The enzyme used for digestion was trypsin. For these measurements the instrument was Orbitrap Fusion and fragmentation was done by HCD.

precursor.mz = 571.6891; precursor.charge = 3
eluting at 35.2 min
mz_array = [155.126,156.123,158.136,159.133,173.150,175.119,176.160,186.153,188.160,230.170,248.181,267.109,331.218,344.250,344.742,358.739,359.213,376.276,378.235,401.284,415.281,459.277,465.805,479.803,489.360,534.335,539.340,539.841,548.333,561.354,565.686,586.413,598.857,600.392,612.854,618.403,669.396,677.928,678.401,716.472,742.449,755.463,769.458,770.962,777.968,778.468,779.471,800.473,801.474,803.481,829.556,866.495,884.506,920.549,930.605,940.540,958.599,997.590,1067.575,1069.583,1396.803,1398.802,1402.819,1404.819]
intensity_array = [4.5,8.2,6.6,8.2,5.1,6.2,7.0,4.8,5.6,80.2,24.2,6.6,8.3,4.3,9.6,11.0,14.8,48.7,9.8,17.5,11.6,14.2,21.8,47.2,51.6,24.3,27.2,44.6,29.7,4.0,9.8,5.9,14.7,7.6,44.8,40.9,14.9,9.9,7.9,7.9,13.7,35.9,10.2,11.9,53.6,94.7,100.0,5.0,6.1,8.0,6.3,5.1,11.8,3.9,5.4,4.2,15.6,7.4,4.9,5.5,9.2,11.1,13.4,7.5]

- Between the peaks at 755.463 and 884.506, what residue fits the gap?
  The observed gap, 129.043, agrees with the residue mass of glutamate (E), 129.043.

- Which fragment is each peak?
    376.28 y1
  489.36 y2
  618.40 y3
  755.46 y4
  378.24 y4++
  884.51 y5
  997.59 y6
  677.93 y7++
  359.21 b1
  716.47 b2
  358.74 b2++
  829.56 b3
  415.28 b3++
  958.60 b4
  479.80 b4++
  548.33 b5++
  612.85 b6++
  669.40 b7++
  600.39 y3-H2O
  866.50 y5-H2O
  331.22 a1
  930.61 a4
  565.69 p-H2O+++
  230.17 tag ion

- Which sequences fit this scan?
  * (+229.16)-EK(+229.16)LEHELK(+229.16) [99%]

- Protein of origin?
  LP05054p (Dmel\CG3702, Q9VQX6), residues 213 to 220.

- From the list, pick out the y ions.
  y1, y2, y3, y4, y5, y6 and y7.